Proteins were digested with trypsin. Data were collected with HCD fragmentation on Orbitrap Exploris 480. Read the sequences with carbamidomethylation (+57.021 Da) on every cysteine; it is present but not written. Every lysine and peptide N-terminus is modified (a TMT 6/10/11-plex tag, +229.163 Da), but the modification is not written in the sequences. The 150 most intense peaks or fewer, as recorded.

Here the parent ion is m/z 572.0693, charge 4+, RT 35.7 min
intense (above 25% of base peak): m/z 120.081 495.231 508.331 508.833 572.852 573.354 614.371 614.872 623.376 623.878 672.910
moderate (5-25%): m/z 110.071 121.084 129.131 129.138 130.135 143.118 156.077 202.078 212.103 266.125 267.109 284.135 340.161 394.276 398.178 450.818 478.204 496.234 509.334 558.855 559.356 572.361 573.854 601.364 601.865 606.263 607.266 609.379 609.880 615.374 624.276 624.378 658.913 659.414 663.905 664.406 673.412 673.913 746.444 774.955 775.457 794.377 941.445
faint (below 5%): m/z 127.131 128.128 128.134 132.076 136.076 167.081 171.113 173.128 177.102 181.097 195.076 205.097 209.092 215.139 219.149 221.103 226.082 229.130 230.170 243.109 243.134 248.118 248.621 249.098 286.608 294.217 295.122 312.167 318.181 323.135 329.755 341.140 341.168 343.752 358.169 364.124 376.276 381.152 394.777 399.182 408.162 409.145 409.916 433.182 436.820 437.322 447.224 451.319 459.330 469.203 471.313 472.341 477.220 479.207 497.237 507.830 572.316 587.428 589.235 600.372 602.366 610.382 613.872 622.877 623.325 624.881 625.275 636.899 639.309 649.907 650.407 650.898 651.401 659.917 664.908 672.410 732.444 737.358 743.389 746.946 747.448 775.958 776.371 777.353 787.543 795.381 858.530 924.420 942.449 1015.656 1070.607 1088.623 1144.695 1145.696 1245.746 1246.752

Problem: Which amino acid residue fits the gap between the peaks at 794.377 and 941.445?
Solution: Observed difference: 147.068. Matching residue: phenylalanine (F). Residue mass: 147.068.

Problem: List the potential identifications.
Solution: KVTLDETVFGIEPNQH - very high

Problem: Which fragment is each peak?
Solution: 156.077 [y(1)], 284.135 [y(2)], 398.178 [y(3)], 495.231 [y(4)], 248.118 [y(4) 2+], 624.276 [y(5)], 737.358 [y(6)], 794.377 [y(7)], 941.445 [y(8)], 587.428 [b(1)], 294.217 [b(1) 2+], 343.752 [b(2) 2+], 787.543 [b(3)], 394.276 [b(3) 2+], 450.818 [b(4) 2+], 1015.656 [b(5)], 508.331 [b(5) 2+], 1144.695 [b(6)], 1245.746 [b(7)], 623.376 [b(7) 2+], 672.910 [b(8) 2+], 746.444 [b(9) 2+], 774.955 [b(10) 2+], 266.125 [y(2)-H2O], 267.109 [y(2)-NH3], 381.152 [y(3)-NH3], 477.220 [y(4)-H2O], 478.204 [y(4)-NH3], 606.263 [y(5)-H2O], 776.371 [y(7)-H2O], 777.353 [y(7)-NH3], 924.420 [y(8)-NH3], 614.371 [b(7)-H2O 2+], 663.905 [b(8)-H2O 2+], 143.118 [internal-GI-CO], 171.113 [internal-GI], 177.102 [internal-FG-CO], 205.097 [internal-FG], 212.103 [internal-PN], 215.139 [internal-TL], 243.109 [internal-NQ], 243.134 [internal-IE], 318.181 [internal-FGI], 340.161 [internal-PNQ], 447.224 [internal-FGIE], 469.203 [internal-EPNQ], 110.071 [immonium H], 120.081 [immonium F], 230.170 [tag ion], 127.131 [tag reporter], 128.128 [tag reporter], 128.134 [tag reporter], 129.131 [tag reporter], 129.138 [tag reporter], 130.135 [tag reporter], 121.084 [immonium F isotope], 248.621 [y(4) 2+ isotope], 341.168 [internal-PNQ isotope], 394.777 [b(3) 2+ isotope], 399.182 [y(3) isotope], 451.319 [b(4) 2+ isotope], 479.207 [y(4)-NH3 isotope], 496.234 [y(4) isotope], 497.237 [y(4) 2nd isotope], 508.833 [b(5) 2+ isotope], 509.334 [b(5) 2+ 2nd isotope], 607.266 [y(5)-H2O isotope], 614.872 [b(7)-H2O 2+ isotope], 615.374 [b(7)-H2O 2+ 2nd isotope], 623.878 [b(7) 2+ isotope], 624.378 [b(7) 2+ 2nd isotope], 624.881 [b(7) 2+ 3rd isotope], 625.275 [y(5) isotope], 664.406 [b(8)-H2O 2+ isotope], 664.908 [b(8)-H2O 2+ 2nd isotope], 673.412 [b(8) 2+ isotope], 673.913 [b(8) 2+ 2nd isotope], 746.946 [b(9) 2+ isotope], 747.448 [b(9) 2+ 2nd isotope], 775.457 [b(10) 2+ isotope], 775.958 [b(10) 2+ 2nd isotope], 795.381 [y(7) isotope], 942.449 [y(8) isotope], 1145.696 [b(6) isotope], 1246.752 [b(7) isotope]

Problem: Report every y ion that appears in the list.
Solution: y1, y2, y3, y4, y5, y6, y7 and y8.